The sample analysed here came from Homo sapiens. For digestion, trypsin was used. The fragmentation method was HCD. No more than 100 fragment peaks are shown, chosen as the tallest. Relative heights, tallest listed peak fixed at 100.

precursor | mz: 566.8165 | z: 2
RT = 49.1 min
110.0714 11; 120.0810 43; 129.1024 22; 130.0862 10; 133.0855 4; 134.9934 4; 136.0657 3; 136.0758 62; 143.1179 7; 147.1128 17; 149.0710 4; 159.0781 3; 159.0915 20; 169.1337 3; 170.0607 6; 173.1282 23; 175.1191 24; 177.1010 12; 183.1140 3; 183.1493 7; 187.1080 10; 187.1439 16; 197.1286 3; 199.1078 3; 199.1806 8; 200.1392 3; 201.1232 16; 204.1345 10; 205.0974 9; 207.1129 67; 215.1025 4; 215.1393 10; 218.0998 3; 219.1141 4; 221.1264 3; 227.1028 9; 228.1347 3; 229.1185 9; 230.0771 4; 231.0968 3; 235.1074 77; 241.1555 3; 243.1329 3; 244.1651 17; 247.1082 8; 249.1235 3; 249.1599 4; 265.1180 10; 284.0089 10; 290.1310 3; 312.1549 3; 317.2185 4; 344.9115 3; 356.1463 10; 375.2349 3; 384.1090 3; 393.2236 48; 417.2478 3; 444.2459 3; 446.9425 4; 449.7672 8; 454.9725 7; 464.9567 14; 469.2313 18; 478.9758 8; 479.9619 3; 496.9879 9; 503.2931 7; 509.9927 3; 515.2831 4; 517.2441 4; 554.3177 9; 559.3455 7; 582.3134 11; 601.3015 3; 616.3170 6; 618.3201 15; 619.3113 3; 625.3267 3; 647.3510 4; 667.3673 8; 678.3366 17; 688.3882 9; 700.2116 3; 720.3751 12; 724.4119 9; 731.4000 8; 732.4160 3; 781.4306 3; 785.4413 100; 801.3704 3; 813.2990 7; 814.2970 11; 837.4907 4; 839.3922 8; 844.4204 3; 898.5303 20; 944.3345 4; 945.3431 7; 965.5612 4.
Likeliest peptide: AYLPQ(+0.98)ELLGK (99%)
Modifications: deamidation on Q5
Molecular formula: C53H85N11O16
Monoisotopic mass: 1131.6176 Da
Share of listed intensity explained: 49%
Backbone bonds with an ion: 7 of 9
Protein: Small ribosomal subunit protein mS29 (DAP3, P51398)
Precursor neutral mass: 1131.618 Da
Residues whose order the peaks leave open: A1-Y2, E6-L7
Fragment matches:
785.4413  y7
235.1074  b2
207.1129  a2
136.0758  imm(Y)
393.2236  y7²⁺
129.1024  y1-H2O
898.5303  y8
469.2313  internal LPQ(+0.98)E
147.1128  y1
582.3134  internal PQ(+0.98)ELL
187.1080  y2-NH3
204.1345  y2
356.1463  internal PQ(+0.98)E
130.0862  y1-NH3
215.1393  internal EL-CO
688.3882  y6
227.1028  internal PQ(+0.98)
449.7672  y8²⁺
559.3455  y5
317.2185  y3
243.1329  internal EL
199.1078  internal PQ(+0.98)-CO